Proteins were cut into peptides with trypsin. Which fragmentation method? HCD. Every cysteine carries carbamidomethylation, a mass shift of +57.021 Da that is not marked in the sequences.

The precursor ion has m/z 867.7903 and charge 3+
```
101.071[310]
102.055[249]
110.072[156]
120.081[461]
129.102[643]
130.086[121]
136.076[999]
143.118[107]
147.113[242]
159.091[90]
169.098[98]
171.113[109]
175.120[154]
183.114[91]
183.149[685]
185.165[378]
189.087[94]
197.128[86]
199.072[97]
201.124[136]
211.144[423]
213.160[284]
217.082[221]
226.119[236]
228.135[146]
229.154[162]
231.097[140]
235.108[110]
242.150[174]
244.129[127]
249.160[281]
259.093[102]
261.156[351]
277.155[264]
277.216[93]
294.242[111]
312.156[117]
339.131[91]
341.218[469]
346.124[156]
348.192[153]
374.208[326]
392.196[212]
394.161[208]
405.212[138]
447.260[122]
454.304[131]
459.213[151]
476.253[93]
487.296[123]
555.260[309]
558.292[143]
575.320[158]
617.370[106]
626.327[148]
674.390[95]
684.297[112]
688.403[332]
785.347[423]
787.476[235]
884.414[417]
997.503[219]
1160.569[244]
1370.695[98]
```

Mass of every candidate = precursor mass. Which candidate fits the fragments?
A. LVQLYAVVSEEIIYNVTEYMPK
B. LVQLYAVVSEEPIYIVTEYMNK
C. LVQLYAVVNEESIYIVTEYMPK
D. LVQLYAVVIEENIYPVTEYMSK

Candidate B: LVQLYAVVSEEPIYIVTEYMNK. Count of matched b and y ions: 8 for A, 16 for B, 7 for C and 7 for D.

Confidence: almost certain, 99%
Identified fragments: 101.071: imm Q; 102.055: imm E; 129.102: y1-H2O; 130.086: y1-NH3; 136.076: imm Y; 143.118: AV-CO internal; 147.113: y1; 171.113: AV internal; 183.114: VT-H2O internal; 183.149: PI-CO internal; 185.165: a2; 189.087: SE-CO internal; 199.072: SE-H2O internal; 201.124: VT internal; 211.144: PI internal; 213.160: b2; 217.082: SE internal; 228.135: VQ internal; 231.097: TE internal; 235.108: YA internal; 242.150: QL internal; 244.129: y2-NH3; 249.160: LY-CO internal; 259.093: EE internal; 261.156: y2; 277.155: LY internal; 341.218: b3; 346.124: SEE internal; 348.192: LYA internal; 374.208: PIY internal; 392.196: y3; 394.161: TEY internal; 405.212: QLY internal; 447.260: LYAV internal; 454.304: b4; 476.253: QLYA internal; 555.260: y4; 617.370: b5; 684.297: y5; 688.403: b6; 785.347: y6; 787.476: b7; 884.414: y7; 997.503: y8; 1160.569: y9; 1370.695: y11